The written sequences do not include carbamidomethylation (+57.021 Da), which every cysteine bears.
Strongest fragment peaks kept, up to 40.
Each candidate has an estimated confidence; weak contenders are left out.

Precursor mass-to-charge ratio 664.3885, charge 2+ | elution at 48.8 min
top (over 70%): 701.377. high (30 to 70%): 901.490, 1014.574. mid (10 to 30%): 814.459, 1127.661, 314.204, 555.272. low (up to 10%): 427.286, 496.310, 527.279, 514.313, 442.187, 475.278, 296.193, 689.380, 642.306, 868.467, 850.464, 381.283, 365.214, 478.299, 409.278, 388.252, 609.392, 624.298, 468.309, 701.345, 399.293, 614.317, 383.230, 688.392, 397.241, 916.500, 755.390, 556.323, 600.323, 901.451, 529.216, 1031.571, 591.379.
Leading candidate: TVLISLPESGAIK, confident, 99%
Modified residues: none
Molecular formula: C60H106N14O19
Calculated monoisotopic mass: 1326.7759 Da
Error: -10.1 ppm
Share of listed intensity explained: 80%
Bonds covered: 7 of 12
Identified fragments:
296.193	b(3)-H2O+
314.204	b(3)+
388.252	y(4)+
399.293	a(4)+
409.278	b(4)-H2O+
427.286	b(4)+
442.187	internal PESGA
475.278	y(5)+
496.310	b(5)-H2O+
514.313	b(5)+
555.272	internal PESGAI
609.392	b(6)-H2O+
701.377	y(7)+
814.459	y(8)+
901.490	y(9)+
1014.574	y(10)+
1127.661	y(11)+

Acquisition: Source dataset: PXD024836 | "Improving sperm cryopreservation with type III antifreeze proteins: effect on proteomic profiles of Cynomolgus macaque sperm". The sample: organism: Macaca fascicularis; material: sperm. The digesting enzyme was trypsin. Tandem mass spectra were obtained on timsTOF Pro.